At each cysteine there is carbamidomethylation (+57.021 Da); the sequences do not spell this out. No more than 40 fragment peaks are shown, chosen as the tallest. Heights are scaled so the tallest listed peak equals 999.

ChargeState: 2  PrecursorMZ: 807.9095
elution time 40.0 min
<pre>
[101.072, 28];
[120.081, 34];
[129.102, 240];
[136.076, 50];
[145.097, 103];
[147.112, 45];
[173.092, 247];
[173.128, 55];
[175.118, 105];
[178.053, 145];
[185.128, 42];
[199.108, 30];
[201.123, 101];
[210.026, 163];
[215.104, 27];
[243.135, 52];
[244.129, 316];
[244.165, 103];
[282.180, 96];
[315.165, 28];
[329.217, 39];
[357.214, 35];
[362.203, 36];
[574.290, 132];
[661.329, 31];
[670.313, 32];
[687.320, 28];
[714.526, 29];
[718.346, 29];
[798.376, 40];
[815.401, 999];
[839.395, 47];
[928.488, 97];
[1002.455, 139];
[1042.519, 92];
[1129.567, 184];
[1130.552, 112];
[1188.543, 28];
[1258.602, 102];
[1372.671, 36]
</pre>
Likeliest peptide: TAALESNLPGSPNTSR
Probability: 99%
Other candidates: none close
Calculated mass: 1613.8009 Da | Protein's organism: Homo sapiens | Order taken from the database: T1-A2, P12-S15
What each peak is:
a2 145.097
b2 173.092
y1 175.118
internal AL 185.128
internal LE 243.135
b3 244.129
internal SNL 315.165
a4 329.217
b4 357.214
y5 574.290
y6 661.329
b7-NH3 670.313
b7 687.320
y7 718.346
y8-NH3 798.376
y8 815.401
y9 928.488
y10 1042.519
y11 1129.567
y12 1258.602

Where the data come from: Sample species: Homo sapiens. Experimental condition: material: colon tissue; method: LC-MS/MS, Q Exactive HF. The proteins were cleaved with trypsin. Fragmentation: HCD.